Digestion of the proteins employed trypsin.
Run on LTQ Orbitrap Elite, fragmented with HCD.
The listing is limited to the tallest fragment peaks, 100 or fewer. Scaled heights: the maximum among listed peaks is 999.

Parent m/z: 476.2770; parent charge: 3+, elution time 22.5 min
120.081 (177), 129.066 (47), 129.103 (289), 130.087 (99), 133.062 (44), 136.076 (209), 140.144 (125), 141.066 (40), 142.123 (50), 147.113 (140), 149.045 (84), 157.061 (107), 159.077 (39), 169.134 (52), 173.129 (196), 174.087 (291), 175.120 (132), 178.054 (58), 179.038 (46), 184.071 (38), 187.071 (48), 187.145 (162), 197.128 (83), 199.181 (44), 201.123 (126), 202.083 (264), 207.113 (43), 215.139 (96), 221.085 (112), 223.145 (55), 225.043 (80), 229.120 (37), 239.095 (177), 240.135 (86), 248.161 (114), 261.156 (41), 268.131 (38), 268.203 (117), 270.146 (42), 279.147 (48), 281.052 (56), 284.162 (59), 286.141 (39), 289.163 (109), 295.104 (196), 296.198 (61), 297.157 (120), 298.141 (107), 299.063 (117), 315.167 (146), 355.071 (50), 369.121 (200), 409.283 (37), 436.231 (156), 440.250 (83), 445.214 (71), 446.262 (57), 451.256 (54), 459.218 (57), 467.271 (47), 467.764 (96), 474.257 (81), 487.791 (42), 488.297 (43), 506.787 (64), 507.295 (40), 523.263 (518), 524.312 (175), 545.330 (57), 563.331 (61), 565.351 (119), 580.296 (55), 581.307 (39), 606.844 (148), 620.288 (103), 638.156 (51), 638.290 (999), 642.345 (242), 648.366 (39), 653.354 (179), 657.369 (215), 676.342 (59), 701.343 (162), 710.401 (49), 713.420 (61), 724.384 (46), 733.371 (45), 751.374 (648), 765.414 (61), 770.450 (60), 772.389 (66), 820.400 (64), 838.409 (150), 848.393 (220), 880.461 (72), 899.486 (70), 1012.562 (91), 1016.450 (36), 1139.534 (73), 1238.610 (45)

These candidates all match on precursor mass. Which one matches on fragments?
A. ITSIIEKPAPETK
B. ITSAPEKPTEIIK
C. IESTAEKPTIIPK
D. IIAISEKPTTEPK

Answer: A
Count of matched b and y ions: 11 for A, 6 for B, 2 for C and 3 for D.

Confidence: high
What each peak is:
mz,ion
129.103,y1-H2O
130.087,y1-NH3
147.113,y1
187.145,a2
197.128,b2-H2O
215.139,b2
229.120,y4-NH3^2
248.161,y2
284.162,b3-H2O
474.257,y4
506.787,y9^2
563.331,y10^2
606.844,y11^2
642.345,y6
648.366,y12-H2O^2
770.450,y7
899.486,y8
1012.562,y9